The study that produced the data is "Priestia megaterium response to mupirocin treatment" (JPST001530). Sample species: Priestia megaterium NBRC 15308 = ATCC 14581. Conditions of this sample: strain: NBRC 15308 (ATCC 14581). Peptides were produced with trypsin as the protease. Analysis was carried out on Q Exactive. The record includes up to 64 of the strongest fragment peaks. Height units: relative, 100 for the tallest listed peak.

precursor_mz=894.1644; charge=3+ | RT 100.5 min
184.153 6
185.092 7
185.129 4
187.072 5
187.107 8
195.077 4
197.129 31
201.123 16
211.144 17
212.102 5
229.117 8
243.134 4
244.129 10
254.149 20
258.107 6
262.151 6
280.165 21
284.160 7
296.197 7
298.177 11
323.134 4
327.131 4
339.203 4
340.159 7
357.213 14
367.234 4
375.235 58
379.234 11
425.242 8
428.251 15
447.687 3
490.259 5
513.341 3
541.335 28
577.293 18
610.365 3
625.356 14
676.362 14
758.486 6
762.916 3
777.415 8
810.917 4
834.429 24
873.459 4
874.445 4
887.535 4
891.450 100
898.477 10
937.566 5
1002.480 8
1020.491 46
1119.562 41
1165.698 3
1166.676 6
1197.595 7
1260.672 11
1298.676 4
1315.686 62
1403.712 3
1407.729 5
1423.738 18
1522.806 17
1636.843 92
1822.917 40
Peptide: ALKDIPISVLDLSPVVEGGTVSDSLR
Match confidence: 0.99
Share of listed intensity explained: 66%
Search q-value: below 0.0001
Protein's organism: Priestia megaterium
Measured neutral mass: 2679.471 Da
Peak labels:
184.153 6 unknown
185.092 7 SP internal
185.129 4 b2
187.072 5 EG internal
187.107 8 SV internal
195.077 4 unknown
197.129 31 PV internal
201.123 16 IS internal
211.144 17 IP internal
212.102 5 unknown
229.117 8 DI internal
243.134 4 unknown
244.129 10 KD internal
254.149 20 unknown
258.107 6 unknown
262.151 6 unknown
280.165 21 PIS-H2O internal
284.160 7 SPV internal
296.197 7 b3-NH3
298.177 11 PIS internal
323.134 4 unknown
327.131 4 unknown
339.203 4 unknown
340.159 7 unknown
357.213 14 LKD internal
367.234 4 b7-H2O 2+
375.235 58 y3
379.234 11 unknown
425.242 8 PVVE internal
428.251 15 b4
447.687 3 unknown
490.259 5 y4
513.341 3 a5
541.335 28 b5
577.293 18 y5
610.365 3 unknown
625.356 14 PISVLD internal
676.362 14 y6
758.486 6 unknown
762.916 3 unknown
777.415 8 y7
810.917 4 unknown
834.429 24 y8
873.459 4 unknown
874.445 4 unknown
887.535 4 unknown
891.450 100 y9
898.477 10 unknown
937.566 5 b9
1002.480 8 y10-H2O
1020.491 46 y10
1119.562 41 y11
1165.698 3 b11
1166.676 6 unknown
1197.595 7 unknown
1260.672 11 unknown
1298.676 4 y13-NH3
1315.686 62 y13
1403.712 3 unknown
1407.729 5 unknown
1423.738 18 unknown
1522.806 17 unknown
1636.843 92 unknown
1822.917 40 unknown